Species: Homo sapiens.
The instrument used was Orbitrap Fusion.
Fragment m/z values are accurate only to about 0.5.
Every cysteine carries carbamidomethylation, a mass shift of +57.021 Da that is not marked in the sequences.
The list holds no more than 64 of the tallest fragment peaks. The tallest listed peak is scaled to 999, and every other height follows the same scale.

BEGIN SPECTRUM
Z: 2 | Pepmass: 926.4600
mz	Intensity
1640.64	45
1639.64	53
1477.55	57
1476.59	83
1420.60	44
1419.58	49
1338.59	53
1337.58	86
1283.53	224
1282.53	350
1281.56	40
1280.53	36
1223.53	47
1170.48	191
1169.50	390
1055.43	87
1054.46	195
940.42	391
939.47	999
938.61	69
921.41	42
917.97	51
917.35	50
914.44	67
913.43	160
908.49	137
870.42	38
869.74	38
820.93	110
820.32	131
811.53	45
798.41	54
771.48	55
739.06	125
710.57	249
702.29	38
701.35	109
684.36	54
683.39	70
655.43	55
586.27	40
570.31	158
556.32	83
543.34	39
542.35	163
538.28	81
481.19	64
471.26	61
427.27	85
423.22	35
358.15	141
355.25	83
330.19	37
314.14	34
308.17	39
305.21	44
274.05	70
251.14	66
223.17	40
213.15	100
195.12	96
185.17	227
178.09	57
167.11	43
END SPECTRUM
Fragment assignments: [(314.14, "y2"), (427.27, "y3"), (556.32, "y4"), (684.36, "y5"), (771.48, "y6"), (939.47, "y8"), (1054.46, "y9"), (1169.50, "y10"), (1282.53, "y11"), (1419.58, "y12"), (710.57, "y12^2+"), (1476.59, "y13"), (739.06, "y13^2+"), (820.32, "y14^2+"), (213.15, "b2"), (570.31, "b5"), (683.39, "b6"), (798.41, "b7"), (913.43, "b8"), (167.11, "y1-H2O"), (538.28, "y4-H2O"), (921.41, "y8-H2O"), (701.35, "y12-H2O^2+"), (195.12, "b2-H2O"), (358.15, "b3-H2O"), (542.35, "a5"), (655.43, "a6"), (185.17, "a2 or y1"), (917.35, "p-H2O^2+"), (914.44, "b8 M+1"), (940.42, "y8 M+1"), (1055.43, "y9 M+1"), (1170.48, "y10 M+1"), (1283.53, "y11 M+1"), (1420.60, "y12 M+1"), (1477.55, "y13 M+1")]
Likeliest peptide: IVYGHLDDPASQEIER[Label:13C(6)15N(4)]
Est. probability: 99%
Other contenders: none
Formula: C74[13C]6H124N18[15N]4O28 | Theoretical neutral mass: 1850.9038 Da | Mass error: +0.9 ppm | Cleavages seen: 12 of 15 | Taxon: Homo sapiens | Neutral mass: 1850.905 Da | Residues the ladder does not order: I1-V2, P9-A10, E15-R16